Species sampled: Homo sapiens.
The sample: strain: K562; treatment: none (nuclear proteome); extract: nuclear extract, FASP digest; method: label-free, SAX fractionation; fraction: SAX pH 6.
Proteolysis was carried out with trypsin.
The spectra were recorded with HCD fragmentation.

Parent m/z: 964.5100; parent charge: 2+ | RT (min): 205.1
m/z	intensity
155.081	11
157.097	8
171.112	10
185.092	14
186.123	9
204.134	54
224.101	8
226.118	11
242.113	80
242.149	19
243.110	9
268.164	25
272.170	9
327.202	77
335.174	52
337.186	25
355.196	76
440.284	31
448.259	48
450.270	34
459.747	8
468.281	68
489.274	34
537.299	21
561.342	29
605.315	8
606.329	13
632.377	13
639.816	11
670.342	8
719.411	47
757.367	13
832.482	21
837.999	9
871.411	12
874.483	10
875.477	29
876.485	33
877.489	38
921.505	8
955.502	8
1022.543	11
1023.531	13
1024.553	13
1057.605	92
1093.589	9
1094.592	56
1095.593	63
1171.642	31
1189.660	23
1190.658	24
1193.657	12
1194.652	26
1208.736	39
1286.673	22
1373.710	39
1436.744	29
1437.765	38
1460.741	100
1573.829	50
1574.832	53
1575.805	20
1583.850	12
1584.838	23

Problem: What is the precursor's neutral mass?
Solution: 1927.005 Da, from (m/z − 1.00728) × 2.

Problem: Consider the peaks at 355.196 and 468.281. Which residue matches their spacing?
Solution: The separation is 113.085, consistent with leucine or isoleucine (L/I) at residue mass 113.084.

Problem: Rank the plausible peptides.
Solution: SPGLLSSDNPQLSALLMGK (confident)

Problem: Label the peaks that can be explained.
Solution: 204.134 = y2 +GK | 335.174 = y3 +M | 448.259 = y4 +L | 561.342 = y5 +L | 632.377 = y6 +A | 719.411 = y7 +S | 832.482 = y8 +L | 1057.605 = y10 +PQ | 1171.642 = y11 +N | 1286.673 = y12 +D | 1373.710 = y13 +S | 1460.741 = y14 +S | 1573.829 = y15 +L | 185.092 = b2 +SP | 242.113 = b3 +G | 355.196 = b4 +L | 468.281 = b5 +L | 757.367 = b8 +SSD | 871.411 = b9 +N | 186.123 = y2-H2O | 224.101 = b3-H2O | 337.186 = b4-H2O | 450.270 = b5-H2O | 537.299 = b6-H2O | 157.097 = a2 | 327.202 = a4 | 440.284 = a5 | 955.502 = parent-H2O²⁺ | 155.081 = internal PG | 171.112 = internal GL | 226.118 = internal PQ | 242.149 = internal QL | 268.164 = internal PGL | 1574.832 = y15+i

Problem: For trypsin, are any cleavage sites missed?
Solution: Count: 0.

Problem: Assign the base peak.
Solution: The signal at m/z 1460.741 is annotated y14: the last 14 residues (SSDNPQLSALLMGK), charge 1+.